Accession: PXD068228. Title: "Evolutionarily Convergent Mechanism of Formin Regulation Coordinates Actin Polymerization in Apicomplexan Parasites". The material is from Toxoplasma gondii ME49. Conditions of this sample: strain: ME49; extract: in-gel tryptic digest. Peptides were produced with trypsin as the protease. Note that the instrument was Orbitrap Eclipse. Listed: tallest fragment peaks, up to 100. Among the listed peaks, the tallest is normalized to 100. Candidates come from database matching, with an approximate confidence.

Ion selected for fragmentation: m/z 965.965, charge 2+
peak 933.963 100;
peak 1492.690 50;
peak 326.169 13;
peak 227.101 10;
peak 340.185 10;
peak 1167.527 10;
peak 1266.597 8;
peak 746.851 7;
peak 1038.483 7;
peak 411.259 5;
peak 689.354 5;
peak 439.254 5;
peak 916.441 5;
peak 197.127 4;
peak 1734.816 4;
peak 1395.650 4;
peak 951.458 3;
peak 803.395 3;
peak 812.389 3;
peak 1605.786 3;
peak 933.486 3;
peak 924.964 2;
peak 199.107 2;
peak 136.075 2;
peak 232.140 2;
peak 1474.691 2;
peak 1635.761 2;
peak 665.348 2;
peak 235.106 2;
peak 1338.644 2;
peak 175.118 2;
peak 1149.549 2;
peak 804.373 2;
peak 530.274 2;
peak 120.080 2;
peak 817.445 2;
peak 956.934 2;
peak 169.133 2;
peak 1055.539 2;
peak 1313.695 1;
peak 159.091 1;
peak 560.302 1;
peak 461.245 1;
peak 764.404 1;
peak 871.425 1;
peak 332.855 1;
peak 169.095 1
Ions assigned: y1+ +R at 175.118, y5+ at 461.245, y7+ +EV at 689.354, y8+ +D at 804.373, y9+ +F at 951.458, y10+ +S at 1038.483, y11+ +E at 1167.527, y12+ +V at 1266.597, y13+ +E at 1395.650, y14+ +P at 1492.690, y14++ at 746.851, y15+ +L at 1605.786, y15++ at 803.395, y16+ +E at 1734.816, y17++ +P at 916.441, b2+ +VP at 197.127, b3+ +E at 326.169, b4+ +L at 439.254, b6+ +PE at 665.348, y14-H2O+ at 1474.691, a2+ at 169.133, a4+ at 411.259, int. PE-CO at 199.107, int. PE at 227.101, int. SF at 235.106, int. PEL at 340.185, F immonium at 120.080
What it could be: {"VPELPEVESFDEVGTGAR": "90%"}
PTMs: none | Formula: C84H131N21O31 | Calculated monoisotopic mass: 1929.9320 Da | Share of listed intensity explained: 56% | Backbone bonds with an ion: 13 of 17 | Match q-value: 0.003 | Species: Toxoplasma gondii | Residues whose order the peaks leave open: E12-V13, G14-A17